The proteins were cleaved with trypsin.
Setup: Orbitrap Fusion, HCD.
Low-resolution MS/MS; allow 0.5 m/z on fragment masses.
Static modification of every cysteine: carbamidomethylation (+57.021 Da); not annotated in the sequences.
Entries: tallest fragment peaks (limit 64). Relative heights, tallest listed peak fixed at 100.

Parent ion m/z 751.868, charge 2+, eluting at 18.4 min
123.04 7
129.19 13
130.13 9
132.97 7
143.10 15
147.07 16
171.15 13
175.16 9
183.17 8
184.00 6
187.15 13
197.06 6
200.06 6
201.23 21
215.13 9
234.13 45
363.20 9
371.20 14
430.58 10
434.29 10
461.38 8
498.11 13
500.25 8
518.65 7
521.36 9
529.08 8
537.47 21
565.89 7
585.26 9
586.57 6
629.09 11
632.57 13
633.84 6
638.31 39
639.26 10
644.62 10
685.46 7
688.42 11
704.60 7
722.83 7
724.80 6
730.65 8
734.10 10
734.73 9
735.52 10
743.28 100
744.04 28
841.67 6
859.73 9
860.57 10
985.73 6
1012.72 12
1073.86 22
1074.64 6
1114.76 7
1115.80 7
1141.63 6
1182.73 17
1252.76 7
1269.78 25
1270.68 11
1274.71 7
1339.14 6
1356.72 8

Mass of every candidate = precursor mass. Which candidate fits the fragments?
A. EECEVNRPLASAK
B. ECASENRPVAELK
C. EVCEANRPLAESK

C, sequence EVCEANRPLAESK. How many b and y ions does each candidate match? 3 for A, 3 for B and 13 for C.

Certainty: 0.99
Annotation:
147.07 → y1+
234.13 → y2+
363.20 → y3+
434.29 → y4+
985.73 → y9+
1114.76 → y10+
1274.71 → y11+
1269.78 → b11+
129.19 → y1-H2O+
371.20 → b3-H2O+
500.25 → b4-H2O+
201.23 → a2+
743.28 → precursor-H2O++
1270.68 → b11+ M+1